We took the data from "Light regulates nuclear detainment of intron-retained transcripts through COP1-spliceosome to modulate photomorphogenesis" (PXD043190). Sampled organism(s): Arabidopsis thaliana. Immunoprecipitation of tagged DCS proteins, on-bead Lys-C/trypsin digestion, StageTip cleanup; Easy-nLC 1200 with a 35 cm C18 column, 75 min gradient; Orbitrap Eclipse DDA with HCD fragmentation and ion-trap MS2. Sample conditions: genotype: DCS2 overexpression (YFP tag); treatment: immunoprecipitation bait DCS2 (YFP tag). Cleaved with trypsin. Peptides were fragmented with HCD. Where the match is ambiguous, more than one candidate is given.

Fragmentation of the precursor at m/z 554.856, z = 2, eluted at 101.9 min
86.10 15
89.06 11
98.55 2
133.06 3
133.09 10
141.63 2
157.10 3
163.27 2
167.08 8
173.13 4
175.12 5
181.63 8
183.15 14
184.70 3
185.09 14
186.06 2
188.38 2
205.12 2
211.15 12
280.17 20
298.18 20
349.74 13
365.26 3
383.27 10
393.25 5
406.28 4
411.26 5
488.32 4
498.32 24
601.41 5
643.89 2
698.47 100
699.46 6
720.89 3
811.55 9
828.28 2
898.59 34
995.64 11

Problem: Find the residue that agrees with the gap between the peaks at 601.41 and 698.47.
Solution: The spacing of 97.06 matches proline (P), whose residue mass is 97.05.

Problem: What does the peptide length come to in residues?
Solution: 10 amino acid residues.

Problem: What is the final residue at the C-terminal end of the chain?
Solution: R, that is, arginine.

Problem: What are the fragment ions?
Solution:
| m/z | ion |
|---|---|
| 175.12 | y1 +R |
| 488.32 | y4 +LTV |
| 601.41 | y5 +L |
| 698.47 | y6 +P |
| 349.74 | y6^2 |
| 811.55 | y7 +L |
| 406.28 | y7^2 |
| 898.59 | y8 +S |
| 995.64 | y9 +P |
| 498.32 | y9^2 |
| 211.15 | b2 +LP |
| 298.18 | b3 +S |
| 411.26 | b4 +L |
| 280.17 | b3-H2O |
| 393.25 | b4-H2O |
| 183.15 | a2 |
| 383.27 | a4 |
| 157.10 | int PS-CO |
| 167.08 | int PS-H2O |
| 185.09 | int PS |
| 86.10 | immonium L/I |

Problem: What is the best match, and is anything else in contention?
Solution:
1) LPSLPLLTVR (prob. 0.99)